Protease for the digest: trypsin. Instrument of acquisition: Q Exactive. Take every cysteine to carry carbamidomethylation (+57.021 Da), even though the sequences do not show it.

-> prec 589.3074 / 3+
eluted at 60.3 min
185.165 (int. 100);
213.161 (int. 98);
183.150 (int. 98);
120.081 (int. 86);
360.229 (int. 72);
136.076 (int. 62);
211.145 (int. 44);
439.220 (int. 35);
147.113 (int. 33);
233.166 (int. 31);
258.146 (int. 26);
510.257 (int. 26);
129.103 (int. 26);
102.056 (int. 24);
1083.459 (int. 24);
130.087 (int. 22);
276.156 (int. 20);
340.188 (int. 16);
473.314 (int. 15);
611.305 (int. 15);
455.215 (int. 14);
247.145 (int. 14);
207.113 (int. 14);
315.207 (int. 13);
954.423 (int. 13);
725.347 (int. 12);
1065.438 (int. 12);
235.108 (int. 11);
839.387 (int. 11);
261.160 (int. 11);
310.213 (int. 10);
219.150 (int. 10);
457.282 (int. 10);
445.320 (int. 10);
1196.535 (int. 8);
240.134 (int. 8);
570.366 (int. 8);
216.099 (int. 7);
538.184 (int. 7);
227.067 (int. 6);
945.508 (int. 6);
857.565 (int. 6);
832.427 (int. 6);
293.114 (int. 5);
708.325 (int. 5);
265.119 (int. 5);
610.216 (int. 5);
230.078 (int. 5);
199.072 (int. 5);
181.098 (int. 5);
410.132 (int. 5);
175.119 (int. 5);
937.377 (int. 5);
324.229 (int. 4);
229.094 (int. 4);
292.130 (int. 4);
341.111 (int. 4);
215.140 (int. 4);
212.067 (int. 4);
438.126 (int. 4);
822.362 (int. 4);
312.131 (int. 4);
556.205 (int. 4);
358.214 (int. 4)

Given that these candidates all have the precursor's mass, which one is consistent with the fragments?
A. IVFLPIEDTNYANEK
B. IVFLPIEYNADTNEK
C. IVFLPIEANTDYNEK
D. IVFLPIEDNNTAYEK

The answer is IVFLPIEDNNTAYEK, option D. How many b and y ions does each candidate match? 10 for A, 9 for B, 9 for C and 14 for D.

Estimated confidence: 99%
Fragment matches: y1 +K at 147.113, y2 +E at 276.156, y3 +Y at 439.220, y4 +A at 510.257, y5 +T at 611.305, y6 +N at 725.347, y7 +N at 839.387, y8 +D at 954.423, y9 +E at 1083.459, y10 +I at 1196.535, b2 +IV at 213.161, b3 +F at 360.229, b4 +L at 473.314, b5 +P at 570.366, y1-H2O at 129.103, y1-NH3 at 130.087, y2-H2O at 258.146, y6-NH3 at 708.325, y7-NH3 at 822.362, a2 at 185.165, a4 at 445.320, internal LP-CO at 183.150, internal AY-CO at 207.113, internal LP at 211.145, internal NT at 216.099, internal VF-CO at 219.150, internal NN at 229.094, internal DN at 230.078, internal FL-CO at 233.166, internal AY at 235.108, internal VF at 247.145, internal FL at 261.160, internal YE-CO at 265.119, internal YE at 293.114, internal LPI at 324.229, internal PIE at 340.188, internal FLP at 358.214, internal PIED at 455.215, internal VFLP at 457.282, immonium E at 102.056, immonium F at 120.081, immonium Y at 136.076